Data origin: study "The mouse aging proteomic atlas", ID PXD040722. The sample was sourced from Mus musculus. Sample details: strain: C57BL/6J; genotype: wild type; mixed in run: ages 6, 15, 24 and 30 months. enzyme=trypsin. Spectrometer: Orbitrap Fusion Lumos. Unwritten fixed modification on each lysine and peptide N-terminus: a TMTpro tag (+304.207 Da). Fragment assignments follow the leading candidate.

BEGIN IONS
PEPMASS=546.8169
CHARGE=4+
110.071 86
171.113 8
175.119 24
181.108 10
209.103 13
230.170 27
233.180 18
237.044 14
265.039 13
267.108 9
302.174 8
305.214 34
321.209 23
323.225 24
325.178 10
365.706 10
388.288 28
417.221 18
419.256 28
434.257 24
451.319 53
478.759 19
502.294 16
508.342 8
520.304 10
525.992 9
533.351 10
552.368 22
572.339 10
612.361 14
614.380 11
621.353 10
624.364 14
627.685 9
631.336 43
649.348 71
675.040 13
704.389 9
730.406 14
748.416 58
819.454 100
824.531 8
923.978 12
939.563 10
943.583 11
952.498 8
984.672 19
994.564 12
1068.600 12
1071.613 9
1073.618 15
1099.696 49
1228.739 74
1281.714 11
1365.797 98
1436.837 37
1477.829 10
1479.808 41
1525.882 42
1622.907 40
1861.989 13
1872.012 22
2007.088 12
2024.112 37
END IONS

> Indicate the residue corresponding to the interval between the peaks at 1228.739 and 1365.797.
The gap equals 137.058 and corresponds to histidine (H), which has a residue mass of 137.059.

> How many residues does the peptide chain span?
Number of residues: 11.

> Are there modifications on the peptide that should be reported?
The answer is no.

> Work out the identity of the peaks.
y1 +K = 451.319, y2 +T = 552.368, y3 +K = 984.672, y4 +D = 1099.696, y5 +E = 1228.739, y6 +H = 1365.797, y7 +A = 1436.837, b1 +N = 419.256, b3 +ET = 649.348, b4 +V = 748.416, b5 +A = 819.454, b6++ +H = 478.759, b3-H2O = 631.336, b4-H2O = 730.406, a2 = 520.304, a3 = 621.353, int VA = 171.113, int AH-CO = 181.108, int AH = 209.103, int HE = 267.108, H immonium = 110.071, intact tag = 305.214

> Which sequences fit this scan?
NETVAHEDKTK (0.98)

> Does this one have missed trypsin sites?
The sequence shows 1: after K9.